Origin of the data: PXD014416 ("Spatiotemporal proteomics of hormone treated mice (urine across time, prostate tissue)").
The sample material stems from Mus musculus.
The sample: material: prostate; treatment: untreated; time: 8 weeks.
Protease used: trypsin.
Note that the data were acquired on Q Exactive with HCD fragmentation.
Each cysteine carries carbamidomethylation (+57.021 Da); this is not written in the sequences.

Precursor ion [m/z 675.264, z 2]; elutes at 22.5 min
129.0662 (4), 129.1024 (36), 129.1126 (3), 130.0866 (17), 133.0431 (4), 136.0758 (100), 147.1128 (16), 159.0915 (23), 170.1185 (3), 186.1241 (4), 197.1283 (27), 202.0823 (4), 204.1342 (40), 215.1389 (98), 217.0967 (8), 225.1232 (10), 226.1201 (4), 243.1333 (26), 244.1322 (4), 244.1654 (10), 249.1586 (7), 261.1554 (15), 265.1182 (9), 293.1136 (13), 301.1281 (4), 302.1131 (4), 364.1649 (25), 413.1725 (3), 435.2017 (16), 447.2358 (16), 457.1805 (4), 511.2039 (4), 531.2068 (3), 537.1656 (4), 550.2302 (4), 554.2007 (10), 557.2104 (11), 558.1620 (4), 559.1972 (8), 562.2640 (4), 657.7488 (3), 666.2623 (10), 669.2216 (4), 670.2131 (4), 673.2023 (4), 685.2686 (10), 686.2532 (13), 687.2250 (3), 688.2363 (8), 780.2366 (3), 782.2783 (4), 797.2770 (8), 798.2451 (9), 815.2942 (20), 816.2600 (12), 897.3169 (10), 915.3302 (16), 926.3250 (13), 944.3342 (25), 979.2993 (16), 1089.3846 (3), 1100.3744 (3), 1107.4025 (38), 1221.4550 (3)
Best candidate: ELYEENDACGK with a sodium ion in place of a proton (+21.982 Da) (unlocalised) (confidence 0.90)
Source protein: Mucin-2 (Fcgbpl1, E9PVG8)
Fragment annotation: {"y1-H2O": 129.1024, "y1-NH3": 130.0866, "immonium C(cam)": 133.0431, "immonium Y": 136.0758, "y1": 147.1128, "y2-H2O": 186.1241, "y2": 204.1342, "a2": 215.1389, "b2-H2O": 225.1232, "b2": 243.1333, "int(YE-CO)": 265.1182, "int(YE)": 293.1136, "y3": 364.1649, "y4": 435.2017, "y5": 550.2302, "y9++": 554.2007, "precursor-H2O++": 666.2623, "y7-H2O": 797.2770, "y7": 815.2942, "b7-H2O": 897.3169, "b7": 915.3302, "y8-H2O": 926.3250, "y8": 944.3342, "y9-H2O": 1089.3846, "y9": 1107.4025}